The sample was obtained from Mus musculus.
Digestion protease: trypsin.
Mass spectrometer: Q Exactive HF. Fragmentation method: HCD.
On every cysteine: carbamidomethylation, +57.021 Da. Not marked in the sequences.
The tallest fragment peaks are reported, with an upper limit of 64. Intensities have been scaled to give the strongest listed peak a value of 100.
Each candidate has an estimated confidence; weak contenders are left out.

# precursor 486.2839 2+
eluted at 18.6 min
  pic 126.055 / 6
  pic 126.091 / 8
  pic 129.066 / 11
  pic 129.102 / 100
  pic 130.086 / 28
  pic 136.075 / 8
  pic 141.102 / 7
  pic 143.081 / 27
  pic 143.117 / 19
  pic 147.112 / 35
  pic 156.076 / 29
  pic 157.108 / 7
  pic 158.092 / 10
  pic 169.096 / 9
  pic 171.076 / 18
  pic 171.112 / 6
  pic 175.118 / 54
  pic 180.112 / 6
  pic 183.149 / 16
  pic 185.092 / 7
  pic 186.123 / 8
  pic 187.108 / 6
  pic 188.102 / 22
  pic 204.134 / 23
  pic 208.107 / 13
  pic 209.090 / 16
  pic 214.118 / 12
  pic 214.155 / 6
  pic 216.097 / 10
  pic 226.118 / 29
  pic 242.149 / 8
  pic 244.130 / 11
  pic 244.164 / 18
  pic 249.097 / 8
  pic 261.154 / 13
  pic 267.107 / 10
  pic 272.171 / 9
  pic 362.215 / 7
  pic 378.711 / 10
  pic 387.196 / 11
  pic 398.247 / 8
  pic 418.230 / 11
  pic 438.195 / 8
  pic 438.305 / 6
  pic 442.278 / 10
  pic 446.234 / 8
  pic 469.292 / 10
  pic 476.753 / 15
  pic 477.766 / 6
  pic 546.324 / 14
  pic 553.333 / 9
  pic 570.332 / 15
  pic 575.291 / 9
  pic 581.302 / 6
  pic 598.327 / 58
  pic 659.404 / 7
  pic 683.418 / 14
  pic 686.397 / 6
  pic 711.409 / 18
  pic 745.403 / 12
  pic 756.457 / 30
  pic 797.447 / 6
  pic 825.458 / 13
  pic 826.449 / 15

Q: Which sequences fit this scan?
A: RQLAELNK
Confidence: 98%

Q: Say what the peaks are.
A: y1 at 147.11, y2 at 261.15, b3 at 398.25, b4 at 469.29, b5 at 598.33, b6 at 711.41, b7 at 825.46, y1-H2O at 129.10, y1-NH3 at 130.09, y2-NH3 at 244.13, y7-H2O at 797.45, b5-NH3 at 581.30, a5 at 570.33, a6 at 683.42, p-NH3^2 at 477.77

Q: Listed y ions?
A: y1 and y2.

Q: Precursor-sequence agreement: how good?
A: Taking 486.2853 as the calculated m/z, the error equals -2.8 ppm.

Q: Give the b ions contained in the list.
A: b3, b4, b5, b6 and b7.

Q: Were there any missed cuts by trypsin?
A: 1, after R1.